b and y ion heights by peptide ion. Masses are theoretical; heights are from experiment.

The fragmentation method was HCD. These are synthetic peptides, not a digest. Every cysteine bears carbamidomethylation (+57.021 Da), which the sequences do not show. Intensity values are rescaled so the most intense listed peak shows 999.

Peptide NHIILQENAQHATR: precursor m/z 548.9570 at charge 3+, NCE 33
mz: 175.119, int: 91 "y1"
mz: 242.635, int: 158 "y4^2+"
mz: 252.109, int: 999 "b2"
mz: 276.167, int: 115 "y2"
mz: 296.184, int: 17 "b5^2+"
mz: 306.664, int: 18 "y5^2+"
mz: 342.183, int: 72 "y6^2+"
mz: 347.204, int: 242 "y3"
mz: 360.214, int: 25 "b6^2+"
mz: 365.193, int: 449 "b3"
mz: 399.204, int: 94 "y7^2+"
mz: 424.735, int: 24 "b7^2+"
mz: 463.726, int: 51 "y8^2+"
mz: 478.277, int: 236 "b4"
mz: 481.756, int: 18 "b8^2+"
mz: 484.263, int: 466 "y4"
mz: 517.275, int: 45 "b9^2+"
mz: 527.755, int: 148 "y9^2+"
mz: 584.297, int: 315 "y10^2+"
mz: 591.361, int: 159 "b5"
mz: 612.321, int: 226 "y5"
mz: 640.839, int: 286 "y11^2+"
mz: 649.834, int: 9 "b11^2+"
mz: 683.358, int: 160 "y6"
mz: 685.352, int: 10 "b12^2+"
mz: 697.381, int: 163 "y12^2+"
mz: 719.420, int: 67 "b6"
mz: 735.876, int: 3 "b13^2+"
mz: 765.910, int: 4 "y13^2+"
mz: 797.401, int: 176 "y7"
mz: 848.462, int: 47 "b7"
mz: 926.444, int: 185 "y8"
mz: 962.505, int: 15 "b8"
mz: 1033.542, int: 17 "b9"
mz: 1054.502, int: 105 "y9"
mz: 1161.601, int: 12 "b10"
mz: 1167.587, int: 69 "y10"
mz: 1280.671, int: 3 "y11"

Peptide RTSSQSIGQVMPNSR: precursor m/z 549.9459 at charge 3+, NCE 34
mz: 175.119, int: 442 "y1"
mz: 237.127, int: 95 "y4^2+"
mz: 262.151, int: 58 "y2"
mz: 302.647, int: 54 "y5^2+"
mz: 324.159, int: 80 "b6^2+"
mz: 473.241, int: 999 "b9^2+"
mz: 473.247, int: 999 "y4"
mz: 560.279, int: 305 "b5"
mz: 604.287, int: 848 "y5"
mz: 647.311, int: 794 "b6"
mz: 703.356, int: 490 "y6"
mz: 760.395, int: 326 "b7"
mz: 817.416, int: 289 "b8"
mz: 831.414, int: 194 "y7"
mz: 888.436, int: 733 "y8"
mz: 945.475, int: 439 "b9"

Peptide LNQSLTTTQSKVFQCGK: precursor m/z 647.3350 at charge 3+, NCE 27
mz: 147.113, int: 36 "y1"
mz: 204.134, int: 45 "y2"
mz: 228.134, int: 411 "b2"
mz: 356.193, int: 136 "b3"
mz: 364.165, int: 82 "y3"
mz: 433.731, int: 21 "y7^2+"
mz: 443.225, int: 56 "b4"
mz: 477.247, int: 33 "y8^2+"
mz: 492.223, int: 45 "y4"
mz: 541.277, int: 31 "y9^2+"
mz: 556.309, int: 24 "b5"
mz: 591.800, int: 151 "y10^2+"
mz: 639.292, int: 127 "y5"
mz: 642.324, int: 362 "y11^2+"
mz: 692.848, int: 771 "y12^2+"
mz: 738.360, int: 106 "y6"
mz: 749.390, int: 523 "y13^2+"
mz: 792.906, int: 999 "y14^2+"
mz: 856.935, int: 672 "y15^2+"
mz: 866.455, int: 35 "y7"
mz: 897.446, int: 47 "b16^2+"
mz: 913.957, int: 269 "y16^2+"
mz: 953.487, int: 73 "y8"
mz: 1081.546, int: 29 "y9"
mz: 1182.594, int: 39 "y10"
mz: 1283.641, int: 32 "y11"
mz: 1384.689, int: 23 "y12"

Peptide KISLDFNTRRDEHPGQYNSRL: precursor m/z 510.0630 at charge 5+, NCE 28
mz: 132.102, int: 638 "y1"
mz: 242.186, int: 69 "b2"
mz: 326.674, int: 60 "y5^2+"
mz: 375.235, int: 278 "y3"
mz: 467.741, int: 999 "y8^2+"
mz: 489.278, int: 578 "y4"
mz: 538.278, int: 721 "b13^3+"
mz: 589.636, int: 352 "b15^3+"
mz: 616.349, int: 64 "b10^2+"
mz: 632.322, int: 457 "b16^3+"
mz: 652.341, int: 406 "y5"
mz: 769.040, int: 64 "y19^3+"
mz: 780.400, int: 119 "y6"
mz: 837.421, int: 91 "y7"

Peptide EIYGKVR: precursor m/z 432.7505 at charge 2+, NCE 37
mz: 175.119, int: 229 "y1"
mz: 230.156, int: 39 "y4^2+"
mz: 243.134, int: 53 "b2"
mz: 274.187, int: 106 "y2"
mz: 311.687, int: 204 "y5^2+"
mz: 368.229, int: 14 "y6^2+"
mz: 402.282, int: 98 "y3"
mz: 459.304, int: 779 "y4"
mz: 622.367, int: 999 "y5"
mz: 735.451, int: 26 "y6"

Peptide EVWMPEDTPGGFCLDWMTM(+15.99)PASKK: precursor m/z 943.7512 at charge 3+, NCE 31
mz: 147.113, int: 76 "y1"
mz: 229.118, int: 183 "b2"
mz: 275.208, int: 51 "y2"
mz: 362.240, int: 91 "y3"
mz: 415.198, int: 802 "b3"
mz: 530.330, int: 623 "y5"
mz: 546.238, int: 122 "b4"
mz: 909.453, int: 96 "y8"
mz: 921.423, int: 574 "y16^2+"
mz: 971.947, int: 204 "y17^2+"
mz: 1029.460, int: 89 "y18^2+"
mz: 1095.533, int: 125 "y9"
mz: 1142.508, int: 999 "y20^2+"
mz: 1208.028, int: 160 "y21^2+"
mz: 1210.559, int: 85 "y10"
mz: 1483.674, int: 72 "y12"
mz: 1841.838, int: 100 "y16"

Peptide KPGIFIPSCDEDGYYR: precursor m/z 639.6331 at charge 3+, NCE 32
mz: 175.119, int: 167 "y1"
mz: 226.155, int: 66 "b2"
mz: 283.176, int: 16 "b3"
mz: 338.182, int: 165 "y2"
mz: 377.237, int: 20 "b7^2+"
mz: 396.261, int: 85 "b4"
mz: 420.753, int: 16 "b8^2+"
mz: 501.246, int: 74 "y3"
mz: 539.201, int: 37 "y8^2+"
mz: 543.329, int: 317 "b5"
mz: 558.267, int: 647 "y4"
mz: 631.243, int: 122 "y10^2+"
mz: 656.413, int: 999 "b6"
mz: 673.294, int: 542 "y5"
mz: 790.359, int: 29 "b14^2+"
mz: 802.337, int: 297 "y6"
mz: 840.498, int: 133 "b8"
mz: 917.364, int: 388 "y7"
mz: 1000.528, int: 28 "b9"
mz: 1077.394, int: 171 "y8"
mz: 1115.555, int: 41 "b10"
mz: 1164.426, int: 186 "y9"
mz: 1261.479, int: 79 "y10"

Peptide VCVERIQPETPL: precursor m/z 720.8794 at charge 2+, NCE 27
mz: 132.102, int: 1 "y1"
mz: 229.155, int: 999 "y2"
mz: 260.106, int: 65 "b2"
mz: 330.202, int: 155 "y3"
mz: 359.175, int: 12 "b3"
mz: 443.234, int: 32 "b7^2+"
mz: 459.245, int: 1 "y4"
mz: 488.217, int: 4 "b4"
mz: 491.761, int: 8 "b8^2+"
mz: 556.298, int: 308 "y5"
mz: 606.806, int: 85 "b10^2+"
mz: 644.318, int: 19 "b5"
mz: 655.332, int: 12 "b11^2+"
mz: 684.356, int: 12 "y6"
mz: 757.403, int: 47 "b6"
mz: 885.461, int: 608 "b7"
mz: 982.514, int: 5 "b8"
mz: 1082.584, int: 13 "y9"
mz: 1111.556, int: 131 "b9"
mz: 1181.652, int: 40 "y10"
mz: 1212.604, int: 505 "b10"
mz: 1341.683, int: 1 "y11"

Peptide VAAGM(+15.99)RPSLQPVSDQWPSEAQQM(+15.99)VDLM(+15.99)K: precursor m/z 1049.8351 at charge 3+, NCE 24
mz: 147.113, int: 44 "y1"
mz: 171.113, int: 26 "b2"
mz: 294.148, int: 87 "y2"
mz: 407.232, int: 104 "y3"
mz: 446.207, int: 21 "b5"
mz: 514.271, int: 97 "b10^2+"
mz: 522.259, int: 251 "y4"
mz: 548.262, int: 23 "y9^2+"
mz: 562.798, int: 71 "b11^2+"
mz: 602.308, int: 63 "b6"
mz: 612.332, int: 92 "b12^2+"
mz: 621.328, int: 90 "y5"
mz: 655.848, int: 36 "b13^2+"
mz: 704.826, int: 999 "y12^2+"
mz: 768.363, int: 145 "y6"
mz: 777.391, int: 398 "b15^2+"
mz: 786.393, int: 25 "b8"
mz: 797.866, int: 307 "y13^2+"
mz: 870.430, int: 838 "b16^2+"
mz: 896.422, int: 124 "y7"
mz: 899.477, int: 109 "b9"
mz: 918.957, int: 64 "b17^2+"
mz: 962.473, int: 25 "b18^2+"
mz: 1024.480, int: 100 "y8"
mz: 1026.994, int: 51 "b19^2+"
mz: 1027.535, int: 669 "b10"
mz: 1060.985, int: 249 "y18^2+"
mz: 1062.513, int: 82 "b20^2+"
mz: 1095.517, int: 144 "y9"
mz: 1126.542, int: 30 "b21^2+"
mz: 1190.571, int: 19 "b22^2+"
mz: 1223.656, int: 146 "b12"
mz: 1264.089, int: 31 "b23^2+"
mz: 1310.688, int: 54 "b13"
mz: 1311.592, int: 89 "y11"
mz: 1313.623, int: 40 "b24^2+"
mz: 1371.136, int: 27 "b25^2+"
mz: 1408.645, int: 987 "y12"
mz: 1425.715, int: 72 "b14"
mz: 1553.774, int: 151 "b15"
mz: 1594.724, int: 72 "y13"
mz: 1739.853, int: 200 "b16"
mz: 1924.842, int: 19 "y16"

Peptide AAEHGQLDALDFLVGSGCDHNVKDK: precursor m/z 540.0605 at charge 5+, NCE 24
mz: 143.081, int: 15 "b2"
mz: 147.113, int: 34 "y1"
mz: 262.140, int: 28 "y2"
mz: 390.235, int: 13 "y3"
mz: 406.184, int: 35 "y11^3+"
mz: 411.691, int: 42 "b8^2+"
mz: 439.207, int: 110 "y12^3+"
mz: 447.209, int: 88 "b9^2+"
mz: 503.751, int: 51 "b10^2+"
mz: 536.746, int: 64 "y9^2+"
mz: 561.265, int: 447 "b11^2+"
mz: 580.262, int: 161 "y10^2+"
mz: 594.263, int: 42 "b6"
mz: 603.346, int: 19 "y5"
mz: 608.772, int: 999 "y11^2+"
mz: 634.799, int: 188 "b12^2+"
mz: 658.307, int: 594 "y12^2+"
mz: 691.341, int: 43 "b13^2+"
mz: 707.347, int: 35 "b7"
mz: 714.849, int: 66 "y13^2+"
mz: 740.405, int: 34 "y6"
mz: 788.383, int: 35 "y14^2+"
mz: 822.374, int: 42 "b8"
mz: 845.896, int: 17 "y15^2+"
mz: 893.411, int: 72 "b9"
mz: 1121.522, int: 152 "b11"
mz: 1268.591, int: 56 "b12"

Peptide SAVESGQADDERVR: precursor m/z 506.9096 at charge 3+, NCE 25
mz: 159.076, int: 183 "b2"
mz: 175.119, int: 6 "y1"
mz: 258.145, int: 94 "b3"
mz: 274.187, int: 2 "y2"
mz: 280.169, int: 20 "y4^2+"
mz: 337.683, int: 9 "y5^2+"
mz: 387.187, int: 26 "b4"
mz: 395.196, int: 5 "y6^2+"
mz: 430.288, int: 5 "y3"
mz: 430.715, int: 15 "y7^2+"
mz: 474.219, int: 7 "b5"
mz: 494.744, int: 15 "y8^2+"
mz: 523.255, int: 155 "y9^2+"
mz: 531.241, int: 1 "b6"
mz: 559.331, int: 16 "y4"
mz: 566.771, int: 698 "y10^2+"
mz: 631.292, int: 999 "y11^2+"
mz: 659.299, int: 3 "b7"
mz: 672.805, int: 5 "b13^2+"
mz: 674.358, int: 9 "y5"
mz: 680.826, int: 722 "y12^2+"
mz: 716.345, int: 30 "y13^2+"
mz: 789.385, int: 1 "y6"
mz: 860.422, int: 1 "y7"
mz: 960.391, int: 1 "b10"